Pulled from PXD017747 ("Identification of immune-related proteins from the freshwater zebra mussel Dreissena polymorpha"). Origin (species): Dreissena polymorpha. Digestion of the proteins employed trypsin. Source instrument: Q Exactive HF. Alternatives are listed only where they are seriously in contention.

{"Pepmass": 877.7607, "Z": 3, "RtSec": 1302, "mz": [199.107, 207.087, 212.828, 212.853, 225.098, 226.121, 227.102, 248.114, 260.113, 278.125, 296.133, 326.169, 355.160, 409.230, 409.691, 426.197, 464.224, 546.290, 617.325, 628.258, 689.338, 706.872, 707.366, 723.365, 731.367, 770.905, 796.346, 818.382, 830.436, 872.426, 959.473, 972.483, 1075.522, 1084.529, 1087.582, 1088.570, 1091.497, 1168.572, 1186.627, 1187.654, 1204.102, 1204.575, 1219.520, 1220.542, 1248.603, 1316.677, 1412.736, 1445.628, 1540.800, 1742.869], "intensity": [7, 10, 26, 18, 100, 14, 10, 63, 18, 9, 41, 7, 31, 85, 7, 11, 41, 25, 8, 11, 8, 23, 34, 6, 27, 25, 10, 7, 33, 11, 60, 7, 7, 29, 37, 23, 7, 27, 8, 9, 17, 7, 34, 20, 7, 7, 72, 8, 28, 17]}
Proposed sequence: HSAPAPQEASN(deam)GAPEVKEVNAHPHR
P(correct): 0.98
PTMs: deamidation on N11; Theoretical neutral mass: 2630.2586 Da; Matched intensity: 76%; Bond coverage: 16 of 24; Protein: Coronin (DPMN_178952, A0A9D4EDQ1); Location: 426-450; Protein's organism: Dreissena polymorpha; Order not shown by the fragments: H1-S2, P4-A5, P6-Q7, S10-N11, G12-A13, P14-E15, P23-R25
Labelled peaks: int(PE-CO) (199.11) | b2-H2O (207.09) | b2 (225.10) | int(PQ) (226.12) | int(PE) (227.10) | b3-H2O (278.13) | b3 (296.13) | int(PEV) (326.17) | int(PQE) (355.16) | y3 (409.23) | b8^2+ (409.69) | int(APQE) (426.20) | b5 (464.22) | y4 (546.29) | y5 (617.33) | int(PQEASN(deam)) (628.26) | b7 (689.34) | y12^2+ (706.87) | y6 (731.37) | y14^2+ (770.91) | b8 (818.38) | y7 (830.44) | y8 (959.47) | y20-H2O^2+ (1075.52) | y20^2+ (1084.53) | y9 (1087.58) | y22^2+ (1168.57) | y10 (1186.63) | y23^2+ (1204.10) | b13 (1219.52) | y12 (1412.74) | b15 (1445.63) | y14 (1540.80) | y16 (1742.87)